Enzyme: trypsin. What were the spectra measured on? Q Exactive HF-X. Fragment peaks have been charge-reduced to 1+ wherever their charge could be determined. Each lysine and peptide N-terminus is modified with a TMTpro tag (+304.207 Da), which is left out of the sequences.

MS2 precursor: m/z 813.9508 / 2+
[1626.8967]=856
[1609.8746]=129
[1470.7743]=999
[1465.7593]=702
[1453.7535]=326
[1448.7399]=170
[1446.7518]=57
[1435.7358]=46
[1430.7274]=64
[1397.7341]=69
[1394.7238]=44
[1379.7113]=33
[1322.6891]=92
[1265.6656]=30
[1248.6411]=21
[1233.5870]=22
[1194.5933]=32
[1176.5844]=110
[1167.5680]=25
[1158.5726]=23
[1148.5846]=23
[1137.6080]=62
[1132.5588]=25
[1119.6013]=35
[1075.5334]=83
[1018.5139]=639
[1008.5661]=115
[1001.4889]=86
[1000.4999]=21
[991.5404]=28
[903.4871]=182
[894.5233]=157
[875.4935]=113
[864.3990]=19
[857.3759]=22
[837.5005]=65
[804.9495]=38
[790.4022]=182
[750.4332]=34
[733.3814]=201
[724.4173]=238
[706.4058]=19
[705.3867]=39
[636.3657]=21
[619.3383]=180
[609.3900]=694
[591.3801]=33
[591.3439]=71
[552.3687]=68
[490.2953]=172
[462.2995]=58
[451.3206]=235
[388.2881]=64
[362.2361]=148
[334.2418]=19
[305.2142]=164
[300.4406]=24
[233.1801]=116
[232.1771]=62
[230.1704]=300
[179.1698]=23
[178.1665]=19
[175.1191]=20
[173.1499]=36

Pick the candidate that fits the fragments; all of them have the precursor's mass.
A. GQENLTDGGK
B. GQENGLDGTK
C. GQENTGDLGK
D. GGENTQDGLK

Option B.

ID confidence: confident, 99%
Fragment ions: {"1626.8967": "prec", "609.3900": "y3", "1018.5139": "b7", "724.4173": "y4", "451.3206": "y1", "733.3814": "b4", "790.4022": "b5", "903.4871": "b6", "619.3383": "b3", "490.2953": "b2", "305.2142": "tag ion", "894.5233": "y6", "362.2361": "b1", "1008.5661": "y7", "875.4935": "a6", "1176.5844": "b9", "1001.4889": "b7-NH3", "1075.5334": "b8", "591.3439": "a3", "552.3687": "y2", "837.5005": "y5", "1137.6080": "y8", "462.2995": "a2", "705.3867": "a4", "804.9495": "prec-H2O^2", "1119.6013": "y8-H2O", "591.3801": "y3-H2O", "1265.6656": "y9", "991.5404": "y7-NH3", "1148.5846": "a9", "1158.5726": "b9-H2O", "1000.4999": "b7-H2O", "1248.6411": "y9-NH3", "334.2418": "a1", "706.4058": "y4-H2O"}